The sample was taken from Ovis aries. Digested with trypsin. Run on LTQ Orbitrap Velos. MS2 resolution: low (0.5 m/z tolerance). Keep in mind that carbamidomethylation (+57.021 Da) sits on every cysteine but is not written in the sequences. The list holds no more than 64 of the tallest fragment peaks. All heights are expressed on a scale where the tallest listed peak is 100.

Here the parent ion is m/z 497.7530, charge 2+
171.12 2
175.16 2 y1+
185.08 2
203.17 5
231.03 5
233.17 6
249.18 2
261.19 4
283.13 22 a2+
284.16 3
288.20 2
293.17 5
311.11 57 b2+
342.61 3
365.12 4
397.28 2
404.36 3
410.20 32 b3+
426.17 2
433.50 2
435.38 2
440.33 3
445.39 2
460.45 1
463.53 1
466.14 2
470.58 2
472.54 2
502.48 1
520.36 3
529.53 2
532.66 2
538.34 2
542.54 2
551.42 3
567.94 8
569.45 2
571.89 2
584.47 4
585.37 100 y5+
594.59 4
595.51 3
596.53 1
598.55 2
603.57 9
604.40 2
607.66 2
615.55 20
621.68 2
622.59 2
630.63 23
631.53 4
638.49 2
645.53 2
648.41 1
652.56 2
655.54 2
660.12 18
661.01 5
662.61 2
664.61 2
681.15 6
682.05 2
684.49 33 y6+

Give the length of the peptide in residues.
8 residues long.

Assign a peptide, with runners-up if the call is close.
YFVPPSER (high)

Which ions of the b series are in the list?
b2 and b3.

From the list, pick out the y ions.
y1, y5 and y6.

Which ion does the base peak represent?
At m/z 585.37 the ion is y5+, which denotes the last 5 residues (PPSER), charge 1+.